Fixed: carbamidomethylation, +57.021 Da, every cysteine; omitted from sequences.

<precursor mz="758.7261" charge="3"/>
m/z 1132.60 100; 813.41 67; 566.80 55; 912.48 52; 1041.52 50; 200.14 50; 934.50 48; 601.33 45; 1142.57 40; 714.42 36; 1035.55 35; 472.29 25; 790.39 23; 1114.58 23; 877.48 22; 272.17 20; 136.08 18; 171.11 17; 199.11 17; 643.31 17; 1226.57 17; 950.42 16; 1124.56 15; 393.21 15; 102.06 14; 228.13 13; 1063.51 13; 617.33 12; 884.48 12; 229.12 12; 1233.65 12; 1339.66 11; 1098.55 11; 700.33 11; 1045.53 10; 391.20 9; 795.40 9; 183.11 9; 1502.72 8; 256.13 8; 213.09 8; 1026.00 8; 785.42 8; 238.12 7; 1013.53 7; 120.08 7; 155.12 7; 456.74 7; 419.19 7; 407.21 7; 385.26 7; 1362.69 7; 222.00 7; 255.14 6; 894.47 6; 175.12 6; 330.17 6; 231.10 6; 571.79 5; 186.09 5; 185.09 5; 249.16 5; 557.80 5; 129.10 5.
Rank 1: Q(deam)ERLDGLVETPTGYIESLPR, 99%
Mods: deamidation on Q1; Formula: C99H160N26O35; Monoisotopic mass: 2273.1539 Da; Error: +1.1 ppm; Bonds covered: 15 of 19; Species: Homo sapiens; Measured neutral mass: 2273.156 Da
What each peak is: y1+ at 175.12, y2+ at 272.17, y3+ at 385.26, y4+ at 472.29, y5+ at 601.33, y6+ at 714.42, y7+ at 877.48, y8+ at 934.50, y9+ at 1035.55, y10+ at 1132.60, y10++ at 566.80, y11+ at 1233.65, y11++ at 617.33, y12+ at 1362.69, b5+ at 643.31, b6+ at 700.33, b7+ at 813.41, b7++ at 407.21, b8+ at 912.48, b8++ at 456.74, b9+ at 1041.52, b10+ at 1142.57, b10++ at 571.79, y2-NH3+ at 255.14, y4-NH3++ at 228.13, y10-H2O+ at 1114.58, y10-H2O++ at 557.80, b4-NH3++ at 256.13, b7-H2O+ at 795.40, b8-H2O+ at 894.47, b10-H2O+ at 1124.56, a1+ at 102.06, a2+ at 231.10, a7+ at 785.42, a8+ at 884.48, a9+ at 1013.53, int(GL) at 171.11, int(TP) at 199.11, int(LD) at 229.12, int(VET) at 330.17, int(PTGY) at 419.19, imm. Y at 136.08

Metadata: The sample material stems from Homo sapiens. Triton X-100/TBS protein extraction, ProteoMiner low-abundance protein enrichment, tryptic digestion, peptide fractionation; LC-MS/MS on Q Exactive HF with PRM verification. Sample details: material: bladder tissue; method: LC-MS/MS, Q Exactive HF. Precursors were fragmented using HCD.